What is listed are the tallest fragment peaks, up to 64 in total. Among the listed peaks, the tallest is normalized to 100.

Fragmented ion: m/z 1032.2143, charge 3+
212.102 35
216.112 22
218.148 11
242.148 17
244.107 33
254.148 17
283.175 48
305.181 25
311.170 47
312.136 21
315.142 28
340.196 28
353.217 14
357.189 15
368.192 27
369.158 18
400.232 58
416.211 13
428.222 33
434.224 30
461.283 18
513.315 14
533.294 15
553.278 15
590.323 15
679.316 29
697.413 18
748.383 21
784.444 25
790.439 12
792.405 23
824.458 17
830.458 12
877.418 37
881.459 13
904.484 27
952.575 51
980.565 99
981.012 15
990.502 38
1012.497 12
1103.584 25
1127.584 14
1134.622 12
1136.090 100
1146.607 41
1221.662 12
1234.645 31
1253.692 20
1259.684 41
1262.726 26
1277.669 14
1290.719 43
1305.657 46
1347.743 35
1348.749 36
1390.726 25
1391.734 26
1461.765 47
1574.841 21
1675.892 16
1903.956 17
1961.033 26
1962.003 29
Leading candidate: LAGWISPVPGGVGPMTIAMLLENTVESAKR (secure)
Molecular formula: C138H228N36O40S2 | Monoisotopic mass: 3093.6355 Da | Backbone bonds with an ion: 16 of 29 | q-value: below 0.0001 | Protein: Bifunctional protein FolD (folD, A0A0K2G8C4) | Organism: Nitrospira moscoviensis | Neutral mass: 3093.621 Da
Fragment matches: 212.10 -> PGG internal, 242.15 -> b3, 254.15 -> VPG internal, 311.17 -> VPGG internal, 315.14 -> AGW internal, 357.19 -> GWI internal, 368.19 -> PGGVG internal, 400.23 -> a4, 416.21 -> ESAK internal, 428.22 -> b4, 461.28 -> y4, 590.32 -> y5, 790.44 -> y7, 824.46 -> b8, 904.48 -> y8, 981.01 -> y18++, 1127.58 -> y22-NH3++, 1134.62 -> b12, 1136.09 -> y22++, 1146.61 -> y10, 1259.68 -> y11, 1277.67 -> y25++, 1390.73 -> y12, 1391.73 -> y12 M+1, 1461.77 -> y13, 1574.84 -> y14, 1675.89 -> y15, 1903.96 -> y17, 1961.03 -> y18

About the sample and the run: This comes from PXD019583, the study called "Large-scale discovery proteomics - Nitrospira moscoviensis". Sample: Nitrospira moscoviensis. Digestion was done with trypsin. The peptides were measured on Q Exactive.